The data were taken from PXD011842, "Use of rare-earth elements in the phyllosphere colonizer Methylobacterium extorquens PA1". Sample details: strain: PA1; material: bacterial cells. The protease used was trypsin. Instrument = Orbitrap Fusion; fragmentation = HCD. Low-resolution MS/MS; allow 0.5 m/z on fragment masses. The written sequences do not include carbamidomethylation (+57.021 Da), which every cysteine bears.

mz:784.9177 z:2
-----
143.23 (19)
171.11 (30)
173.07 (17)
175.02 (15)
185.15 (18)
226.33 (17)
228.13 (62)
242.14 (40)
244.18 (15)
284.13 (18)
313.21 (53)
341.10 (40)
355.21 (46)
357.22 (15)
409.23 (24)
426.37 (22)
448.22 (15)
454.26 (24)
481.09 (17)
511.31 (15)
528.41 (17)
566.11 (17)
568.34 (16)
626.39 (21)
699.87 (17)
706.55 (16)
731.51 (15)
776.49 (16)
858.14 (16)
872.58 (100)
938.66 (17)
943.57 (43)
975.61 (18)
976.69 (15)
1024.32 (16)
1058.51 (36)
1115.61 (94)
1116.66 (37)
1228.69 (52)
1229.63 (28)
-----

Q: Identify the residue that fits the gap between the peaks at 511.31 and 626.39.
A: That is a gap of 115.08, so it matches aspartate (D) (residue mass 115.03).

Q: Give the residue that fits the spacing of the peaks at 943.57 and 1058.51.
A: Gap of 114.94 observed, consistent with residue mass 115.03 for aspartate (D).

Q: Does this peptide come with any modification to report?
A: Nope.

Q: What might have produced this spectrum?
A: {"VAGLLGDAPVVESEGR": "almost certain"}

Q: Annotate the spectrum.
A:
m/z 143.23: a2
m/z 171.11: b2
m/z 175.02: y1
m/z 228.13: b3
m/z 313.21: a4
m/z 341.10: b4
m/z 426.37: a5
m/z 448.22: y4
m/z 454.26: b5
m/z 511.31: b6
m/z 626.39: b7
m/z 699.87: y14++
m/z 872.58: y8
m/z 943.57: y9
m/z 1058.51: y10
m/z 1115.61: y11
m/z 1116.66: y11 13C
m/z 1228.69: y12
m/z 1229.63: y12 13C

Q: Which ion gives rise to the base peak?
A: Assignment for m/z 872.58: y8, i.e. the last 8 residues (PVVESEGR), charge 1+.

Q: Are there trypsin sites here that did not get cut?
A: None were missed.

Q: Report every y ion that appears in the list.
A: y1, y4, y8, y9, y10, y11, y12 and y14.